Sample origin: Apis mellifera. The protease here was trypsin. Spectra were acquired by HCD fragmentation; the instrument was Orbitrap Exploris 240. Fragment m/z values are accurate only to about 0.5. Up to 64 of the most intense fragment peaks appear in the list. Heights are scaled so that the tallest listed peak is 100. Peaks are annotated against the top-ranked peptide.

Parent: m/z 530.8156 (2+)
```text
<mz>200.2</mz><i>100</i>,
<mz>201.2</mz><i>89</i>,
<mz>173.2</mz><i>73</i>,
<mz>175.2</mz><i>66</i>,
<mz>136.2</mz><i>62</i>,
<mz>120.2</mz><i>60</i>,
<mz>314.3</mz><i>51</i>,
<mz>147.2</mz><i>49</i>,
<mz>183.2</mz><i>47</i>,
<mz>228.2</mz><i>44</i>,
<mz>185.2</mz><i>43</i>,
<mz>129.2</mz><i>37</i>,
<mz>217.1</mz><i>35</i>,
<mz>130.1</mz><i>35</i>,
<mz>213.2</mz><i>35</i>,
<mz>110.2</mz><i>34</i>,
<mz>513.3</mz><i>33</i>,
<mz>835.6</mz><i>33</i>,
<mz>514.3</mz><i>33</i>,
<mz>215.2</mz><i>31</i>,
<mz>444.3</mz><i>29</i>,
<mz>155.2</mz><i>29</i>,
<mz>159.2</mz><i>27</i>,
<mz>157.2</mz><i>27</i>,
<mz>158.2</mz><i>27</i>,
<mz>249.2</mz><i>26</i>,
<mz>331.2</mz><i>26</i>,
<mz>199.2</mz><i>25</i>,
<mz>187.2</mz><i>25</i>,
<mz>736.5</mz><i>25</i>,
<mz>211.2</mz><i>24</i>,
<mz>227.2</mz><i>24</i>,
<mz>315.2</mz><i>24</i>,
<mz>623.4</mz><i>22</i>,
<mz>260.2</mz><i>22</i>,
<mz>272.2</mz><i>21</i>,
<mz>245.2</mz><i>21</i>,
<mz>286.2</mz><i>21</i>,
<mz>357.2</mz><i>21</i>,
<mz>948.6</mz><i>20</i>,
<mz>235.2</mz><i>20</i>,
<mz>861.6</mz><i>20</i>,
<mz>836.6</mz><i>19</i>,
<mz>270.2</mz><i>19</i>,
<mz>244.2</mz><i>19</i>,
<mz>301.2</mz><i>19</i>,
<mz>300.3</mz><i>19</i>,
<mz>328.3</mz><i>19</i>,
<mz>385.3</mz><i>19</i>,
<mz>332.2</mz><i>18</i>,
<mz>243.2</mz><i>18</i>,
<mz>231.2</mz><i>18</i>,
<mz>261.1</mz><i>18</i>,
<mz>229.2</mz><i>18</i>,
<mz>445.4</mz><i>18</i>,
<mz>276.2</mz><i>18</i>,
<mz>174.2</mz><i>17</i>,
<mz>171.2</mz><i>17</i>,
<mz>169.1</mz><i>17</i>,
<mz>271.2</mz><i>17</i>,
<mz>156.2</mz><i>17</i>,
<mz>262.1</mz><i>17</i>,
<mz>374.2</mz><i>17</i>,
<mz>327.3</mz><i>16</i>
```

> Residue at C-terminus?
It is lysine (K).

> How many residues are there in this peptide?
10 residues in total.

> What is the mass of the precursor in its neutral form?
Result 1059.617 Da; calc: (m/z − 1.00728) × 2.

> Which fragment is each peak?
- y1, 147.2
- y3, 331.2
- y4, 444.3
- y1-H2O, 129.2
- y2-NH3, 243.2
- b2-H2O, 183.2
- b3-H2O, 270.2
- a2, 173.2
- y2 or a3, 260.2

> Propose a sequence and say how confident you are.
  LSSESILAIK: 0.99